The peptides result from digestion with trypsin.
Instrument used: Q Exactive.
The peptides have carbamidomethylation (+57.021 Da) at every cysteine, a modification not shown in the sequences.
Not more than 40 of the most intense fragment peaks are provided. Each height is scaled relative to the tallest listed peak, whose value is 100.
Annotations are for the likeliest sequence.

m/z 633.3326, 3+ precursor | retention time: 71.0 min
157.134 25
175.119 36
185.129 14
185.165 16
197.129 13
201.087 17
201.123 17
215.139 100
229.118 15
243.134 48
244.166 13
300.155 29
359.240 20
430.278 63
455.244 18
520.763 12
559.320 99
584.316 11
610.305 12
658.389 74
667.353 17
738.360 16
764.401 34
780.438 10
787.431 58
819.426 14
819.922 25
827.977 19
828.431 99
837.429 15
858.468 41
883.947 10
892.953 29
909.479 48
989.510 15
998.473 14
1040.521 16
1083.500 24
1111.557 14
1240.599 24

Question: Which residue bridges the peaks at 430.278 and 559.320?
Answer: The gap is 129.042, which matches glutamate (E), residue mass 129.043.

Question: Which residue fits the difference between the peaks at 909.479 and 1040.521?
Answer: The two peaks differ by 131.042; this matches methionine (M), residue mass 131.040.

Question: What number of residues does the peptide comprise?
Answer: Number of residues: 17.

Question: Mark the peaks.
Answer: y1 +R at 175.12, y3 +AL at 359.24, y4 +A at 430.28, y5 +E at 559.32, y6 +V at 658.39, y7 +E at 787.43, y8 +A at 858.47, y9 +M at 989.51, y14^2+ at 764.40, y15^2+ +Q at 828.43, y16^2+ +E at 892.95, b2 +LE at 243.13, b5 +QGR at 584.32, b7 +PV at 780.44, b8 +E at 909.48, b8^2+ at 455.24, b9 +M at 1040.52, b9^2+ at 520.76, b10 +A at 1111.56, b11 +E at 1240.60, y15-H2O^2+ at 819.43, y15-NH3^2+ at 819.92, y16-H2O^2+ at 883.95, a2 at 215.14, int PV at 197.13, int AE at 201.09, int VE-CO at 201.12, int VE at 229.12

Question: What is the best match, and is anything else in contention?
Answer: LEQGRPVEMAEVEAALR
Conf.: 99%
Other contenders: nothing close
Probably mixed in: ALDMVQMGQFK (2+, m/z 634.31): b2 at 185.13, b3 at 300.16, y5 at 610.31, y6 at 738.36, y7 at 837.43, y9 at 1083.50